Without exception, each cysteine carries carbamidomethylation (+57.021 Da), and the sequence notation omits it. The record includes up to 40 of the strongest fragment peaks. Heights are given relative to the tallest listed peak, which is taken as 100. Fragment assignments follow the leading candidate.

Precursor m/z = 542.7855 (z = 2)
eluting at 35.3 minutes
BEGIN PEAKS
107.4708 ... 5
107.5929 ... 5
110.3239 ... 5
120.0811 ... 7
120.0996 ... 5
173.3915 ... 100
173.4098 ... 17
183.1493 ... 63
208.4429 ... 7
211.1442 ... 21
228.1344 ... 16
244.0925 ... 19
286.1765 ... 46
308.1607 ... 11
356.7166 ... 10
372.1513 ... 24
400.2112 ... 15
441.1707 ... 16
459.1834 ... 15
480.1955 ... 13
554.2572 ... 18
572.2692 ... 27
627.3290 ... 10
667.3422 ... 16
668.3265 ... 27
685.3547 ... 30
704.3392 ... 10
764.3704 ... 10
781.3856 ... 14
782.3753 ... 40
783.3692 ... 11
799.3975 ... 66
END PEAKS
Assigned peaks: 286.1765 -> y3; 244.0925 -> b2; 372.1513 -> b3; 459.1834 -> b4; 572.2692 -> b5; 685.3547 -> b6; 799.3975 -> b7; 441.1707 -> b4-H2O; 554.2572 -> b5-H2O; 667.3422 -> b6-H2O; 668.3265 -> b6-NH3; 781.3856 -> b7-H2O; 782.3753 -> b7-NH3; 183.1493 -> PI-CO internal; 211.1442 -> PI internal; 228.1344 -> LN internal
Candidate peptides: {"NEQSLLNPIG": 0.99}
Molecular formula: C46H77N13O17
Monoisotopic mass: 1083.5560 Da
Matched intensity: 66%
Bond coverage: 6 of 9
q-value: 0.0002
Protein: Phage tail sheath protein (FEAC_28460, A0A0D8FR14)
Organism: Ferrimicrobium acidiphilum
Cleavage: one end was not made by the enzyme
Stretches of unproven order: N1-E2, P8-G10

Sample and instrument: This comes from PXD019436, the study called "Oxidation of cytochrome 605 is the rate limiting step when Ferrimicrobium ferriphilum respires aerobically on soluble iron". Sample from Ferrimicrobium acidiphilum DSM 19497. Sample conditions: run type: fraction series; strain: DSM 19497; material: cells; fraction: basic reverse phase fraction 07. Proteolysis was carried out with trypsin. Spectra were acquired by HCD fragmentation; the instrument was Orbitrap Fusion.